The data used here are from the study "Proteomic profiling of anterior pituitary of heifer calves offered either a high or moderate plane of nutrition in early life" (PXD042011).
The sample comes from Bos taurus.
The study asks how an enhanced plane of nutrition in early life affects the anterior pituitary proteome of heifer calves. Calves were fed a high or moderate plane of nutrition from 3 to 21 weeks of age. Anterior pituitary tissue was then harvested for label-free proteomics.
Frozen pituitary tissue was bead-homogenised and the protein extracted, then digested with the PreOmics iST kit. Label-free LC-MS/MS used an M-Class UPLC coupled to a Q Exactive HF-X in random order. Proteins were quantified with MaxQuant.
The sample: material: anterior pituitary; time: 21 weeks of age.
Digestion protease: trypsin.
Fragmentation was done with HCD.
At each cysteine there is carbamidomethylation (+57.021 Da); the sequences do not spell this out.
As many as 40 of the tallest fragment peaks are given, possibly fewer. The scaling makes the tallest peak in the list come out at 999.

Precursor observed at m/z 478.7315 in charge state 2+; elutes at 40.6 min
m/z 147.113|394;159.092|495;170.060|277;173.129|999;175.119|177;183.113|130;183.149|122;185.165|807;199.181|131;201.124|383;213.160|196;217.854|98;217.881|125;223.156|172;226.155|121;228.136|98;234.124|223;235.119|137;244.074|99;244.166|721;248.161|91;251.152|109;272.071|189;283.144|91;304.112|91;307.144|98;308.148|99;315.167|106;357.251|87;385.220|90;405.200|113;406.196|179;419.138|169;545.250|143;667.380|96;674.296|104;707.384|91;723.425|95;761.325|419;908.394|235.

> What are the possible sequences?
ECFYIPK, very high, 98%

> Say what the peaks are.
147.113 = y_1, 226.155 = y_2-H2O, 244.166 = y_2, 272.071 = b_2-H2O, 357.251 = y_3, 419.138 = b_3-H2O, 667.380 = y_5
Apparently also in the isolation window: VLSLNFSECHTK/3 at m/z 478.91, with 213.160 = b_2, 248.161 = y_2, 385.220 = y_3, 545.250 = y_4, 674.296 = y_5, 761.325 = y_6, 908.394 = y_7